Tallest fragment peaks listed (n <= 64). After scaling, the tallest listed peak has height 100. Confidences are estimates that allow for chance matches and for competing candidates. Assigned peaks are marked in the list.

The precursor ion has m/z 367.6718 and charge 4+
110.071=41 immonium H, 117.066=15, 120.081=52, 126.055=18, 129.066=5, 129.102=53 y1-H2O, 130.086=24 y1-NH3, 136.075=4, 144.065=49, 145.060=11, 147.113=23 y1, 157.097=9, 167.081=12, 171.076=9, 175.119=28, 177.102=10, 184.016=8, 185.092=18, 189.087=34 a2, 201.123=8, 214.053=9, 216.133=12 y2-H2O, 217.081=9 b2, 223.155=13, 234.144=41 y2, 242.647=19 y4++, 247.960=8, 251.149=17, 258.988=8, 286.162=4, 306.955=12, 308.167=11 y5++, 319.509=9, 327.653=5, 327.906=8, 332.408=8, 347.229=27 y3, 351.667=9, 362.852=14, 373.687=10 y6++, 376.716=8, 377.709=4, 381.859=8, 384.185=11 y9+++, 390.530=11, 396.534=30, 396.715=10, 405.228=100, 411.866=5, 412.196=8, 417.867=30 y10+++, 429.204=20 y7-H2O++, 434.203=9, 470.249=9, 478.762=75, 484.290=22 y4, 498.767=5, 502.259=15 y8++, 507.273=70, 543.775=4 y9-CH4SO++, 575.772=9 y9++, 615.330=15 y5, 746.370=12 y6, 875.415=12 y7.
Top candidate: DTTM[+15.9949]KEMMHISK
Probability correct: 99%
Modified residues: oxidation on M4
Chemical formula: C59H102N16O21S3
Bond coverage: 10 of 11
Protein match: DNA polymerase subunit gamma-2 (POLG2, Q9UHN1)
Protein's organism: Homo sapiens
Residues whose order the peaks leave open: D1-T2

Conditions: Sample origin: Homo sapiens. Enzyme used for proteolysis: trypsin. MS/MS fragmentation: HCD.